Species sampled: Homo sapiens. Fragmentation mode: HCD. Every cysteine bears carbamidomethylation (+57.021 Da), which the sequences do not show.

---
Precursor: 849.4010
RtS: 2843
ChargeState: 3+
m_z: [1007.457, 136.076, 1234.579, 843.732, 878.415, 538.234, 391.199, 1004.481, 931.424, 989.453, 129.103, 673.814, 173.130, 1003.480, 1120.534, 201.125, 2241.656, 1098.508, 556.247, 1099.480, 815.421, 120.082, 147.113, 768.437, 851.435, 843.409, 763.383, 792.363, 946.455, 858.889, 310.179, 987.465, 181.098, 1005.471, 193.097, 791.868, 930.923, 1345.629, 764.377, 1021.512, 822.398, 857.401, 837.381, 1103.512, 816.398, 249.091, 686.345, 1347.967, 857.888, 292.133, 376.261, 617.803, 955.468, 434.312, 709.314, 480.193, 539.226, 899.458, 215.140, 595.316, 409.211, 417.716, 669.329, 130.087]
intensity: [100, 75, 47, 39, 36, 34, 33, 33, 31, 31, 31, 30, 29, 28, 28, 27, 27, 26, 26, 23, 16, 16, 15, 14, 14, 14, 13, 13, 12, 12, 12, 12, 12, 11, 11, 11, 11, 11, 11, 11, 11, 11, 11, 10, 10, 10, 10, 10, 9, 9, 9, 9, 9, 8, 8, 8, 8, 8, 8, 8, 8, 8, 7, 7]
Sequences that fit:
1. QPVTM(ox)IFMGYQNIEDEEETKK (prob. 99%)
Modified residues: oxidation on M5
Chemical formula: C110H172N26O39S2
Precursor error: +3.7 ppm
Share of listed intensity explained: 64%
Bond coverage: 11 of 20
Order not shown by the fragments: Q1-M5, G9-Q11, T19-K20
Interpreted peaks:
imm F 120.082
y1-H2O 129.103
y1-NH3 130.087
imm Y 136.076
y1 147.113
VT-CO internal 173.130
VT internal 201.125
TM(ox) internal 249.091
y3 376.261
b4-NH3 409.211
MGYQ internal 480.193
b5-NH3 556.247
y10²⁺ 617.803
b6-NH3 669.329
b6 686.345
y6 763.383
y13²⁺ 791.868
y13²⁺ isotope 792.363
b7-H2O 815.421
b7-NH3 816.398
prec-H2O³⁺ 843.409
prec-NH3³⁺ 843.732
y14²⁺ 857.401
y7 878.415
y15²⁺ 930.923
b8-H2O 946.455
y16²⁺ 987.465
y8-H2O 989.453
b9-H2O 1003.480
b9-H2O isotope 1004.481
y8 1007.457
y9-NH3 1103.512
y9 1120.534
y10 1234.579
y11-NH3 1345.629